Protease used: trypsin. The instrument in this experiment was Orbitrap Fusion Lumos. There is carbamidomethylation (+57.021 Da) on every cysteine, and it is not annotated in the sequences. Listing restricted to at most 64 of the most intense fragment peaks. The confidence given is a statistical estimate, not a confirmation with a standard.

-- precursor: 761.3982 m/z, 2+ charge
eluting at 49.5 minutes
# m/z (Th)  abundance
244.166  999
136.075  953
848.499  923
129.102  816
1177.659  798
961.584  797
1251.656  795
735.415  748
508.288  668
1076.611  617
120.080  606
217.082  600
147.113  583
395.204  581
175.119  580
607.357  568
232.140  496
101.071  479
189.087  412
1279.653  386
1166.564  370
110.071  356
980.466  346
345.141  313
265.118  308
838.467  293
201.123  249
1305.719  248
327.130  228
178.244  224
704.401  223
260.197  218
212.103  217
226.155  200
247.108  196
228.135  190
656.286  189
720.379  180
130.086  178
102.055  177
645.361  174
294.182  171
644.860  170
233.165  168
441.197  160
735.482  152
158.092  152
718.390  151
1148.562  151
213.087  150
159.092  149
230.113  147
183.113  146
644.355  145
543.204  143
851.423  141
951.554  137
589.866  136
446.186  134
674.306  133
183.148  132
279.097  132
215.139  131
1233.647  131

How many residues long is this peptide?
13 residues in total.

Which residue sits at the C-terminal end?
Arginine, R.

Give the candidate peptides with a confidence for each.
SEQTDLLQVLYGR, probability 99%

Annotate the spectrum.
101.071 immonium Q, 102.055 immonium E, 136.075 immonium Y, 158.092 y1-NH3, 175.119 y1, 189.087 a2, 212.103 internal-QT-H2O, 217.082 b2, 228.135 internal-QV, 230.113 internal-QT, 232.140 y2, 327.130 b3-H2O, 345.141 b3, 395.204 y3, 446.186 b4, 508.288 y4, 543.204 b5-H2O, 607.357 y5, 644.355 y11-H2O++, 644.860 y11-H2O++ isotope, 645.361 y11-H2O++ 2nd isotope, 656.286 b6-H2O, 674.306 b6, 718.390 y6-NH3, 735.415 y6, 848.499 y7, 961.584 y8, 1076.611 y9, 1177.659 y10, 1305.719 y11

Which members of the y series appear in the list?
y1, y2, y3, y4, y5, y6, y7, y8, y9, y10 and y11.

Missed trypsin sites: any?
There are none.

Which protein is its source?
2-oxoacid:acceptor oxidoreductase subunit alpha (CTM58_07065, A0A2D3L691), residues 355 to 367; it is shared, with other genes numbering 12.